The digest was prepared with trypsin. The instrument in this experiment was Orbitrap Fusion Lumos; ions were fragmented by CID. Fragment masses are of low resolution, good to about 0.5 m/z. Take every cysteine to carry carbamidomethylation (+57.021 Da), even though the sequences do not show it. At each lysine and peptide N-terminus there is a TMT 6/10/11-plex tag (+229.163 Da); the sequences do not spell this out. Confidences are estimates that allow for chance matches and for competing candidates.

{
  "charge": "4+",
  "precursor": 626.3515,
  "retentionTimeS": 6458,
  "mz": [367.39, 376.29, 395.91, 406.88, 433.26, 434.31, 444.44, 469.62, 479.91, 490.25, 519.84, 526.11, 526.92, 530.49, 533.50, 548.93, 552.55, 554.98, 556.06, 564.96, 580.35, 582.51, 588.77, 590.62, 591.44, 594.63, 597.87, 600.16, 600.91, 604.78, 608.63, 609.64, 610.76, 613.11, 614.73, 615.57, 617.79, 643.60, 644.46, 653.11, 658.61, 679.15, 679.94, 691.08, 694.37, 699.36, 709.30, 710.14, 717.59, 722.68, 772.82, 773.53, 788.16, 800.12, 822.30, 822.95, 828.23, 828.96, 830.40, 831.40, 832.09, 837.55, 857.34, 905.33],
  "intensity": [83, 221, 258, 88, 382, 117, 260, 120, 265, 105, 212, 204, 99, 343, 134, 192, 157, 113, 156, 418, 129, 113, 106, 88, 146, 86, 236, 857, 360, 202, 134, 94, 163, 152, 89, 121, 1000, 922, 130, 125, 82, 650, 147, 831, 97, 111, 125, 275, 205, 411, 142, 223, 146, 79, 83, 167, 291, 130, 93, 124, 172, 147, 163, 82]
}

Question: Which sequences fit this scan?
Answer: TDPSSLGATSASFNFGKK
Match confidence: 0.99

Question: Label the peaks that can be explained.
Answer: 376.29 is y1, 530.49 is b9^2+, 564.96 is b10-18^2+, 600.16 is y6^2+ or b11-18^2+, 653.11 is b12^2+, 679.15 is y8^2+, 699.36 is b5-18, 722.68 is y9^2+, 830.40 is b6

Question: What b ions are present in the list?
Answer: b6, b9 and b12.

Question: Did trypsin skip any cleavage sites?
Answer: Cleavage was missed after K17, for a total of 1.

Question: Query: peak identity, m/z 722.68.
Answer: The ion at m/z 722.68 is y9^2+, corresponding to the last 9 residues (SASFNFGKK), charge 2+.